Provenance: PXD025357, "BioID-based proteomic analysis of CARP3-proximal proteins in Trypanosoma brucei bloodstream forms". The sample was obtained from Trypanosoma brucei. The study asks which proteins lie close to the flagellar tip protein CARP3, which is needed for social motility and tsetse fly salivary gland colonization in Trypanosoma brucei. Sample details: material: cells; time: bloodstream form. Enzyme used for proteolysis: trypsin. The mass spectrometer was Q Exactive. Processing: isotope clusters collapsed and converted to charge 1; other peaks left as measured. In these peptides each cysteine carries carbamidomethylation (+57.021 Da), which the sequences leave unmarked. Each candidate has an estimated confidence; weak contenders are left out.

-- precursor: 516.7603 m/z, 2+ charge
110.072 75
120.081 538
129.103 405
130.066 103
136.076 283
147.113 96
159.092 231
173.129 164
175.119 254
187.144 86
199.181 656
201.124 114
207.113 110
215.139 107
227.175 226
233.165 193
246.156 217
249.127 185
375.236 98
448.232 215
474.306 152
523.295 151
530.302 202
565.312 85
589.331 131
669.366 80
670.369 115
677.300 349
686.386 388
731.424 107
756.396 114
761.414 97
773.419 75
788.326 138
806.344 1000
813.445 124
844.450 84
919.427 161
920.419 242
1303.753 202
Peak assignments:
| m/z | ion |
|---|---|
| 175.119 | y1 +R |
| 448.232 | y3 +WS |
| 677.300 | y5 +ND |
| 806.344 | y6 +E |
| 919.427 | y7 +L |
| 227.175 | b2 +LL |
| 788.326 | y6-18 |
| 199.181 | a2 |
| 159.092 | W immonium |
Sequence: LLENDWSR (almost certain)
Share of listed intensity explained: 39% | Bonds covered: 5 of 7 | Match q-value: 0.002 | Precursor neutral mass: 1031.506 Da | Order not shown by the fragments: N4-D5, W6-S7